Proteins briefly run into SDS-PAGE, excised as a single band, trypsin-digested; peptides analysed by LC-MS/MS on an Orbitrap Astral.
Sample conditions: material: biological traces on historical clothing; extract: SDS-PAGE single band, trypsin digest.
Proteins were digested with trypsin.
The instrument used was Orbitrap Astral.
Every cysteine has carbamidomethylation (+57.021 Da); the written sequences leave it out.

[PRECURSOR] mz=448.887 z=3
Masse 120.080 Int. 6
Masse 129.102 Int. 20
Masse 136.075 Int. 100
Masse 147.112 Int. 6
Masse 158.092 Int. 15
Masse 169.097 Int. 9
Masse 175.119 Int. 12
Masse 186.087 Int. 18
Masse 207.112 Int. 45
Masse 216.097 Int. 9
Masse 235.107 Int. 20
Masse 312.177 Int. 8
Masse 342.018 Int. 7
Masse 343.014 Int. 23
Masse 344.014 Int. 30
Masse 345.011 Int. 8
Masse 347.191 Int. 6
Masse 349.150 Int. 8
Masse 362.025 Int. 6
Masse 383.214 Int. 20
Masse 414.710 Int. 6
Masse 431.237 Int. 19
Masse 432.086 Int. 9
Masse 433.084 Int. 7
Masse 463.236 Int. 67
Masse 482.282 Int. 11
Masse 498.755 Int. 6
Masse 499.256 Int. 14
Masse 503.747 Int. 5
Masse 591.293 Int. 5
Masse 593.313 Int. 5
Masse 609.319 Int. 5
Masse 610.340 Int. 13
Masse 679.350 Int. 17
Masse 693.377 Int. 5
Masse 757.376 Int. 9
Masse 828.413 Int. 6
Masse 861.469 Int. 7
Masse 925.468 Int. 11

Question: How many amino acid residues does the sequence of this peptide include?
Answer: Number of residues: 12.

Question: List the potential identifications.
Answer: YANAPAM[Oxidation]QVAHR (confident)

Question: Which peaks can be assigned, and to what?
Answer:
  136.075 immonium Y
  463.236 y8^2+
  207.112 a2
  383.214 y3
  235.107 b2
  431.237 y8-64^2+
  186.087 internal AN
  158.092 y1-17
  610.340 y5
  175.119 y1
  925.468 y8
  482.282 y4
  757.376 y6
  169.097 internal AP
  349.150 b3
  312.177 y2
  861.469 y8-64
  414.710 y7^2+
  498.755 y9^2+
  828.413 y7
  593.313 y5-17
  693.377 y6-64
  591.293 y11^2+

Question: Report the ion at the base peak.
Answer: m/z 136.075 corresponds to immonium Y, i.e. the immonium ion of tyrosine.

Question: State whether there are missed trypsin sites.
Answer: None.

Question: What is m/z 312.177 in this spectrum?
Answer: The annotation at m/z 312.177 is y2, which stands for the last 2 residues (HR), charge 1+.